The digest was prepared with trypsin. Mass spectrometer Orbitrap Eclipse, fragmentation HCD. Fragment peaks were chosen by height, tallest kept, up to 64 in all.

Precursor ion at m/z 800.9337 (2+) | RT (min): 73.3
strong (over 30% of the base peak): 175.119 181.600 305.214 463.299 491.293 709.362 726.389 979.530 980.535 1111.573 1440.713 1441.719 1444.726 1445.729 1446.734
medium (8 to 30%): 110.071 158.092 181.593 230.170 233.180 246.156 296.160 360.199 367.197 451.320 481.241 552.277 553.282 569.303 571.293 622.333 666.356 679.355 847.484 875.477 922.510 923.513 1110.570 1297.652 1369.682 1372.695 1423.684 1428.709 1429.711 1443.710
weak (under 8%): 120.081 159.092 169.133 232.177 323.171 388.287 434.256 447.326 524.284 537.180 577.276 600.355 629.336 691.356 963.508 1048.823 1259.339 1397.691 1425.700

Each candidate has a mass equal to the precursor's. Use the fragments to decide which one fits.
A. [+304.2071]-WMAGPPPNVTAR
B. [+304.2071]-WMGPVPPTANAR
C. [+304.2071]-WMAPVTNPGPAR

Option B: [+304.2071]-WMGPVPPTANAR.

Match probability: 0.99
Identified fragments:
175.12  y1
246.16  y2
360.20  y3
629.34  y6
726.39  y7
922.51  y9
979.53  y10
1110.57  y11
491.29  b1
622.33  b2
679.36  b3
875.48  b5
158.09  y1-NH3
709.36  y7-NH3
463.30  a1
847.48  a5
296.16  internal PPT
367.20  internal PPTA
481.24  internal PPTAN
552.28  internal PPTANA
159.09  immonium W
305.21  cleaved tag
980.54  y10 13C